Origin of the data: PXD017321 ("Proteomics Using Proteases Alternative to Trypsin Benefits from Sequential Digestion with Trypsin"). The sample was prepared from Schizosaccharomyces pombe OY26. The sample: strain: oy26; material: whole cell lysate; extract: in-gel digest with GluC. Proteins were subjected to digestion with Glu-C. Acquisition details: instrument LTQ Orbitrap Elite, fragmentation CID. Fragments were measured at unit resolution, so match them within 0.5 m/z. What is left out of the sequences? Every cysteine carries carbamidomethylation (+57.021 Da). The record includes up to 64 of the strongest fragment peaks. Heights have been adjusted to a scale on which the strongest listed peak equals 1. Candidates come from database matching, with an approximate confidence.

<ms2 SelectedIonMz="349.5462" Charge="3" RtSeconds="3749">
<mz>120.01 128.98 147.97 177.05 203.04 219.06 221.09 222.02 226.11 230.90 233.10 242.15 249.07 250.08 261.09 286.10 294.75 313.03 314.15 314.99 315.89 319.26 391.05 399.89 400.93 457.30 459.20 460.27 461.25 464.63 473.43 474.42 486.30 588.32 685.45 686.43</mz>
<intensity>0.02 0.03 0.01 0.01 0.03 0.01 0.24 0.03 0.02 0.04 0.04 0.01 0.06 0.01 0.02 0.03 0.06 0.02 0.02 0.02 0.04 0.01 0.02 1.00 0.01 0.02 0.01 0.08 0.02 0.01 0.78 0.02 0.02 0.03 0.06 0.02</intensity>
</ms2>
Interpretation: TFLPKLKAE
Est. probability: 99%
Modified residues: none
Calculated monoisotopic mass: 1045.6172 Da
Error: -0.4 ppm
Matched intensity: 80%
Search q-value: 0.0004
Observed mass: 1045.617 Da
Marked peaks:
| m/z | ion |
|---|---|
| 460.27 | y4 |
| 588.32 | y5 |
| 685.45 | y6 |
| 399.89 | y7^2+ |
| 473.43 | y8^2+ |
| 249.07 | b2 |
| 221.09 | a2 or b4-H2O^2+ |
| 120.01 | imm. F |
| 461.25 | y4 M+1 |
| 686.43 | y6 M+1 |